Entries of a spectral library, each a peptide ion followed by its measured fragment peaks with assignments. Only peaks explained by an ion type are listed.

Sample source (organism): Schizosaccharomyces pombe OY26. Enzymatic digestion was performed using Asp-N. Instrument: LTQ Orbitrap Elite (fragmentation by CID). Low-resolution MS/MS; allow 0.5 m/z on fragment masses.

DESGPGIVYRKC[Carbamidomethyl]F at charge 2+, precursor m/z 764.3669
308.1	4	y2-18
326.1	14	y2
454.3	5	y3
570.5	54	y9^2
599.0	48	y10^2
610.3	30	y4
611.3	10	y4+i
638.3	9	b7-18
639.3	4	b7-18+i
642.5	83	y11^2
656.3	6	b7
682.1	33	b12^2
707.0	79	y12^2
738.3	4	b8-17
773.4	61	y5
774.3	21	y5+i
872.5	100	y6
873.5	35	y6+i
985.5	13	y7
986.5	10	y7+i
1042.6	12	y8
1043.7	5	y8+i
1074.5	7	b10
1139.6	18	y9
1140.6	8	y9+i
1196.7	8	y10
1202.6	18	b11
1203.6	7	b11+i
1283.8	6	y11
How sure: very strong